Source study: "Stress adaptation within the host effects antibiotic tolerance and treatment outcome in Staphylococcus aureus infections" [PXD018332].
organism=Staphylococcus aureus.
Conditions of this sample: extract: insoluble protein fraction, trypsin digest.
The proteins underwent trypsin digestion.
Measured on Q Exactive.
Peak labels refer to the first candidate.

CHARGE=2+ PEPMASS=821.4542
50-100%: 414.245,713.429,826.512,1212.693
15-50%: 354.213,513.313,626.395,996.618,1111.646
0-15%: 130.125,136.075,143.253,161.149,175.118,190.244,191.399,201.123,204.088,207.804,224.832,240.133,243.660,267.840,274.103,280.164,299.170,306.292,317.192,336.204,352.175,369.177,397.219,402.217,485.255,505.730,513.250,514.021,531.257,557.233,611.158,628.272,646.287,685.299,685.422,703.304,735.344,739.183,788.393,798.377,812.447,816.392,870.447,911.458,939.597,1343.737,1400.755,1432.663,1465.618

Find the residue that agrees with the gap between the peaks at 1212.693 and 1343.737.
gap=131.044; residue=methionine (M); residue mass=131.040

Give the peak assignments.
m/z 175.118: y1+
m/z 317.192: y3+
m/z 414.245: y4+
m/z 513.313: y5+
m/z 626.395: y6+
m/z 713.429: y7+
m/z 826.512: y8+
m/z 939.597: y9+
m/z 996.618: y10+
m/z 1111.646: y11+
m/z 1212.693: y12+
m/z 1343.737: y13+
m/z 1400.755: y14+
m/z 299.170: b4+
m/z 531.257: b6+
m/z 646.287: b7+
m/z 703.304: b8+
m/z 816.392: b9+
m/z 397.219: y4-NH3+
m/z 513.250: b6-H2O+
m/z 628.272: b7-H2O+
m/z 685.299: b8-H2O+
m/z 798.377: b9-H2O+
m/z 911.458: b10-H2O+
m/z 788.393: a9+
m/z 812.447: p-H2O++
m/z 201.123: internal LS
m/z 240.133: internal PAA
m/z 274.103: internal TDG

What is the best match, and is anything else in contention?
{"AGLGMTDGILSLVPAAR": "confident"}